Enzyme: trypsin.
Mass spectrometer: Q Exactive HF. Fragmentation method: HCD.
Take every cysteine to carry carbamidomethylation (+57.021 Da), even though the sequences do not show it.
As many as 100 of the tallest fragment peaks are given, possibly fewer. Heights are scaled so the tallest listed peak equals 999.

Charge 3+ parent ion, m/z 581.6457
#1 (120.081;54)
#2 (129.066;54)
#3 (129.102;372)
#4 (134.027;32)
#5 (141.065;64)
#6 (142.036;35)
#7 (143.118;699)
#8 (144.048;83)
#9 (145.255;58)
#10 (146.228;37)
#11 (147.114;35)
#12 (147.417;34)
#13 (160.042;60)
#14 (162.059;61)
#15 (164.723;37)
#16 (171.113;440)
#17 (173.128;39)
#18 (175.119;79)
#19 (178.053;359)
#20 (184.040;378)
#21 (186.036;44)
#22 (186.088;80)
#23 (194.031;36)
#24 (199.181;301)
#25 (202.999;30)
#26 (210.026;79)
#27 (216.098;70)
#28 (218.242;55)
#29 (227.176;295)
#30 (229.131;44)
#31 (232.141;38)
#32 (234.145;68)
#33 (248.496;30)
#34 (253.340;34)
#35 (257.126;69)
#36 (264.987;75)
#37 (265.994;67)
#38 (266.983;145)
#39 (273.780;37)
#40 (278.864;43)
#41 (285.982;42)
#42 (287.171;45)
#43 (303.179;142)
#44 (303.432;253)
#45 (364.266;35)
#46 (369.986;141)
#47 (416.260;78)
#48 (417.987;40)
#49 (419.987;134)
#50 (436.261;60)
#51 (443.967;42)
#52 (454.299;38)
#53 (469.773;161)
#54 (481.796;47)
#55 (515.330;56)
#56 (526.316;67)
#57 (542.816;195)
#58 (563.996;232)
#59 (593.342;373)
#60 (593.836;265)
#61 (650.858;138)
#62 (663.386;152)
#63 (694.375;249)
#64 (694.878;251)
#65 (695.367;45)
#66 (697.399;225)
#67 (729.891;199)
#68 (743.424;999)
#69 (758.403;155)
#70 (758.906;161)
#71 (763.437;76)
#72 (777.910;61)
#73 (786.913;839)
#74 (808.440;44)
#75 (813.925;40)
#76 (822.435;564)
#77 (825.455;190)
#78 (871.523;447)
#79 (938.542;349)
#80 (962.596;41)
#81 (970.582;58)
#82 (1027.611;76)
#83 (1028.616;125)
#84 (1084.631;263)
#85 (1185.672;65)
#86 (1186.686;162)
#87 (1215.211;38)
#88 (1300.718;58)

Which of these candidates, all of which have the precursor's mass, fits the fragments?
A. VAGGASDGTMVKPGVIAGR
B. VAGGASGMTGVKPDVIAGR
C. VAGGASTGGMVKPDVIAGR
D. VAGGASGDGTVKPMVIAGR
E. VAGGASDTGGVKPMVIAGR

VAGGASDTGGVKPMVIAGR, listed as E.

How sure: 99%
Peak annotations:
129.066  AG internal
143.118  a(2)
171.113  b(2)
175.119  y(1)
186.088  AGG internal
216.098  GAS internal
232.141  y(2)
257.126  AGGA internal
303.179  y(3)
416.260  y(4)
436.261  y(8)^2+
515.330  y(5)
542.816  y(11)^2+
593.342  y(12)^2+
650.858  y(13)^2+
694.375  y(14)^2+
694.878  y(14)^2+ isotope
729.891  y(15)^2+
743.424  y(7)
758.403  y(16)^2+
758.906  y(16)^2+ isotope
777.910  y(17)-18^2+
786.913  y(17)^2+
813.925  y(18)-17^2+
822.435  y(18)^2+
871.523  y(8)
970.582  y(9)
1027.611  y(10)
1084.631  y(11)
1185.672  y(12)
1300.718  y(13)